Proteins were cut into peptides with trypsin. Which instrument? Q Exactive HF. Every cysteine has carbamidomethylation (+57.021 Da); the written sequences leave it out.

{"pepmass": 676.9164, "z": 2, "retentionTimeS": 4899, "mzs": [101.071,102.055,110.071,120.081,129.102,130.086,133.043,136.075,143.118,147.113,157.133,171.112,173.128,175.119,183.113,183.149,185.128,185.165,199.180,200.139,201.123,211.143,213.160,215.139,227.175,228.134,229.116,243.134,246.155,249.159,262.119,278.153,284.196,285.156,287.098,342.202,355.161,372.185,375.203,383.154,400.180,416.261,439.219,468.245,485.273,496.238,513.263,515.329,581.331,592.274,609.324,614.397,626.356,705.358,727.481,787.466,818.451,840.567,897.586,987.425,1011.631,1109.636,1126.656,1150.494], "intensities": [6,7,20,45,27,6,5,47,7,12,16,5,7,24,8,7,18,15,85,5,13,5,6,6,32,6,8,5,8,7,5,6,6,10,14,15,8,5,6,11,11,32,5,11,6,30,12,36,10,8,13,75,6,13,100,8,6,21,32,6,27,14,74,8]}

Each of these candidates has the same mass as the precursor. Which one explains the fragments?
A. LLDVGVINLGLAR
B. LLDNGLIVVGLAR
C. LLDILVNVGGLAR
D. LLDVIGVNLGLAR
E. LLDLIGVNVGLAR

Answer B: LLDNGLIVVGLAR. Matched b and y ions stand at 7 for A, 14 for B, 7 for C, 7 for D and 8 for E.

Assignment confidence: high, 99%
Ions assigned: 143.118: internal-GL-CO, 157.133: internal-LA-CO, 171.112: internal-GL, 175.119: y1, 185.128: internal-LA, 185.165: internal-IV-CO, 199.180: a2, 201.123: internal-LD-CO, 213.160: internal-IV, 227.175: b2, 229.116: internal-LD, 246.155: y2, 284.196: internal-GLI, 285.156: internal-NGL, 287.098: internal-DNG, 342.202: b3, 400.180: internal-LDNG, 416.261: y4, 439.219: b4-NH3, 485.273: a5, 496.238: b5-NH3, 513.263: b5, 515.329: y5, 609.324: b6-NH3, 614.397: y6, 626.356: b6, 727.481: y7, 840.567: y8, 897.586: y9, 1011.631: y10, 1109.636: y11-NH3, 1126.656: y11